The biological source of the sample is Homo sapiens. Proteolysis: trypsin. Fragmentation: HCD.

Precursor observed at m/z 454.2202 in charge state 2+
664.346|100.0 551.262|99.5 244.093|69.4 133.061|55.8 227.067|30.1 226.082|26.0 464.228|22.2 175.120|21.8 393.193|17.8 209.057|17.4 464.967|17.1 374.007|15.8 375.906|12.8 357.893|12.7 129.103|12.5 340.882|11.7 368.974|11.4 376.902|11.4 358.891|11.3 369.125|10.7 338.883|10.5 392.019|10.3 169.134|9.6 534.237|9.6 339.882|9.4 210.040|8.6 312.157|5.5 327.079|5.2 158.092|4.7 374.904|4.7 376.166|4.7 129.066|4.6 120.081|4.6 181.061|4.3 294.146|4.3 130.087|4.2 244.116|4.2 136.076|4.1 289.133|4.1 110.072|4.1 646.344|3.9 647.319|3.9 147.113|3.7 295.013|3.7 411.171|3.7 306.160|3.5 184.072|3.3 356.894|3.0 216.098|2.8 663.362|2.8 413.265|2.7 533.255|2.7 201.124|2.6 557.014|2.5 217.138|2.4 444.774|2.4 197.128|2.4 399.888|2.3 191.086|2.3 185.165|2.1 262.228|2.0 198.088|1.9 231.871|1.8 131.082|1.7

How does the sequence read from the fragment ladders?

Precursor (2+) at m/z 454.2202: neutral mass 906.426 Da.

We read the y series from the C-terminus, starting from water plus a proton (19.018):
y1 175.120: +156.102 = R
y2 306.160: +131.040 = M
y3 393.193: +87.033 = S
y4 464.228: +71.035 = A
y5 551.262: +87.034 = S
y6 664.346: +113.084 = L/I
Last y -> MH+ (whole peptide): 243.09 = maybe D + Q, or E + N, or G + W; order not shown

These singly charged ions give only part of the sequence: {243.09}LSASMR. Read L as L or I.

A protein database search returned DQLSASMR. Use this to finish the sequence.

DQ accounts for the 243.09 gap (calc. 243.086).
The peptide's calculated mass is 906.423 Da.

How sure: very high
Fragment ions: y_6 664.346, y_5 551.262, b_2 244.093, b_2-NH3 227.067, b_2-H2O 226.082, y_4 464.228, y_1 175.120, y_3 393.193, y_5-NH3 534.237, y_1-NH3 158.092, y_3-NH3 376.166, y_2-NH3 289.133, y_6-NH3 647.319, y_2 306.160, a_2 216.098, y_5-H2O 533.255, int LS 201.124